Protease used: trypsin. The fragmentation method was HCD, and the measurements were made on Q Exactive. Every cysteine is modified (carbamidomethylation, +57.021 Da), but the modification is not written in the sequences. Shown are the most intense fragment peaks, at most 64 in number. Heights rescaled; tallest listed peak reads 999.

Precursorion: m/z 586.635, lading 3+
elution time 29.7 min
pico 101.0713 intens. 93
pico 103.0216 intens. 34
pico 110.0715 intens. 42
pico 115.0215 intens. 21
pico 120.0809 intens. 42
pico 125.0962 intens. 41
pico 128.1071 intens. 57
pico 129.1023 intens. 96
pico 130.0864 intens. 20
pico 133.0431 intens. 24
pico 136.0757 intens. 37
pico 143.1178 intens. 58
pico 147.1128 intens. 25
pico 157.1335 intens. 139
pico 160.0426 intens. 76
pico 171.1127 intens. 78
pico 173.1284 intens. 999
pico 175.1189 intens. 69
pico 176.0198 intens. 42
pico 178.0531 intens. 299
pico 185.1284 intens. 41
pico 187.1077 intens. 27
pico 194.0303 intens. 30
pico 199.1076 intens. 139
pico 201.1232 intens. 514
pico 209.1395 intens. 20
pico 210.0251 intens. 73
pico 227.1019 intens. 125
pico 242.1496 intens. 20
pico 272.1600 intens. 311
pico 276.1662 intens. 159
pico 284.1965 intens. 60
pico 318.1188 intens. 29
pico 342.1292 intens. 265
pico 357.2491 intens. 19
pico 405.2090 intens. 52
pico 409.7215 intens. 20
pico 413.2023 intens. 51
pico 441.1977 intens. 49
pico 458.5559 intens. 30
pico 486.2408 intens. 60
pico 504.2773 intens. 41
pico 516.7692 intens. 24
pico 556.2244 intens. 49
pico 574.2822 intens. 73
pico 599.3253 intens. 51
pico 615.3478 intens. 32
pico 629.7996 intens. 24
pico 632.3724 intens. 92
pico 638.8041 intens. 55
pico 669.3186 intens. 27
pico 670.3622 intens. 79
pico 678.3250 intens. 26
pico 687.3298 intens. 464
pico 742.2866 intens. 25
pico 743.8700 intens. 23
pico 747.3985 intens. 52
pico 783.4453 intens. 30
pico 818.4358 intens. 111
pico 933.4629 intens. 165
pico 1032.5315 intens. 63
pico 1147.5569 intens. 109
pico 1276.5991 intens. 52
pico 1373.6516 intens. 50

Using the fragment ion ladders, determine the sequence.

For precursor m/z 586.635 and charge 3+: neutral mass 1756.883 Da.

y series | from C-terminus | start H2O + H+ (19.018):
y1 175.1189: +156.1011 = R
y2 276.1662: +101.0473 = T
y3 405.2090: +129.0428 = E
y4 504.2773: +99.0683 = V
y5 632.3724: +128.0951 = K
y6 747.3985: +115.0261 = D
y7 818.4358: +71.0373 = A
y8 933.4629: +115.0271 = D
y9 1032.5315: +99.0686 = V
y10 1147.5569: +115.0254 = D
y11 1276.5991: +129.0422 = E
y12 1373.6516: +97.0525 = P
From the final y ion to the full peptide (MH+): 384.24 = a gap of unknown composition

b series, N-terminal residue first, counted from a proton (1.007):
b2 201.1232: +200.1159 = a gap consistent with L/I + S, or T + V
b3 272.1600: +71.0368 = A

Given the precursor mass, the b ion at 272.1600 and the y ion at 1373.6516 break bonds that are 113.09 apart: L/I

Putting the steps together: {200.1159}ALPEDVDADKVETR. This is not a full sequence. Leu and Ile weigh the same, so both are written L.

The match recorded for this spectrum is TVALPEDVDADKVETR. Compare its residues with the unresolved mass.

Gap 200.1159 -> TV (200.116)
Total: 1756.884 Da calculated, 1756.883 Da from the precursor.

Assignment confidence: 99%
Assigned peaks:
| m/z | ion |
|---|---|
| 143.1178 | int. VA-28 |
| 157.1335 | int. AL-28 |
| 171.1127 | int. VA |
| 173.1284 | a2 |
| 175.1189 | y1 |
| 185.1284 | int. AL |
| 199.1076 | int. PE-28 |
| 201.1232 | b2 |
| 227.1019 | int. PE |
| 272.1600 | b3 |
| 276.1662 | y2 |
| 284.1965 | int. VAL |
| 342.1292 | int. PED |
| 405.2090 | y3 |
| 409.7215 | y7^2 |
| 441.1977 | int. PEDV |
| 504.2773 | y4 |
| 516.7692 | y9^2 |
| 556.2244 | int. PEDVD |
| 574.2822 | y10^2 |
| 615.3478 | y5-17 |
| 629.7996 | y11-18^2 |
| 632.3724 | y5 |
| 638.8041 | y11^2 |
| 678.3250 | y12-18^2 |
| 687.3298 | y12^2 |
| 743.8700 | y13^2 |
| 747.3985 | y6 |
| 818.4358 | y7 |
| 933.4629 | y8 |
| 1032.5315 | y9 |
| 1147.5569 | y10 |
| 1276.5991 | y11 |
| 1373.6516 | y12 |